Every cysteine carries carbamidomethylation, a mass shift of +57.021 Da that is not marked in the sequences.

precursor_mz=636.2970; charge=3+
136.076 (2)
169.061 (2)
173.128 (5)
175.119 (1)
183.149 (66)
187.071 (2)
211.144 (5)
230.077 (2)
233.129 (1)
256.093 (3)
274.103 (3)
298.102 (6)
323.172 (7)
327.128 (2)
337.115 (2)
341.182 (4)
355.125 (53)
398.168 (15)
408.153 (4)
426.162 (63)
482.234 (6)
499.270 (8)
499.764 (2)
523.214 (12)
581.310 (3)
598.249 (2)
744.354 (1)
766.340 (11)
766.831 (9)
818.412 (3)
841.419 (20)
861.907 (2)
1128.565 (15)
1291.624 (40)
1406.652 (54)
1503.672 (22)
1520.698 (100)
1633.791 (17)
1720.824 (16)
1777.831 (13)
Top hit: EGSLNDYMRPYVYGSR
How sure: confident
Could also be: n/a
Modifications: none
Molecular formula: C83H123N23O27S
Mass error: +0.6 ppm
Explained intensity: 55%
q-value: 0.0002
From protein: Small ribosomal subunit protein uS2m (LOC113495547, A0A7E5VP82)
Protein positions: 71-86
Species: Trichoplusia ni
Observed mass: 1905.869 Da
Fragment annotation: 175.12 [y1]; 482.23 [y4]; 581.31 [y5]; 744.35 [y6]; 841.42 [y7]; 499.27 [y8(2+)]; 1128.57 [y9]; 1291.62 [y10]; 1406.65 [y11]; 1520.70 [y12]; 1633.79 [y13]; 1720.82 [y14]; 1777.83 [y15]; 187.07 [b2]; 274.10 [b3]; 1503.67 [y12-NH3]; 169.06 [b2-H2O]; 256.09 [b3-H2O]; 598.25 [b6-H2O]; 230.08 [int ND]; 136.08 [imm Y]

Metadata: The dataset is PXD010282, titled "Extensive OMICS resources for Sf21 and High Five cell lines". Species listed for the study: Spodoptera frugiperda and Trichoplusia ni. Recorded for this sample: strain: High Five; material: cells; extract: tryptic peptides, high pH reversed-phase prefractionated; method: MaxQuant Andromeda peak list, HCD FTMS. The protease here was trypsin. Peaks come from MaxQuant's processed lists, in which most multiply charged fragments are given as 1+.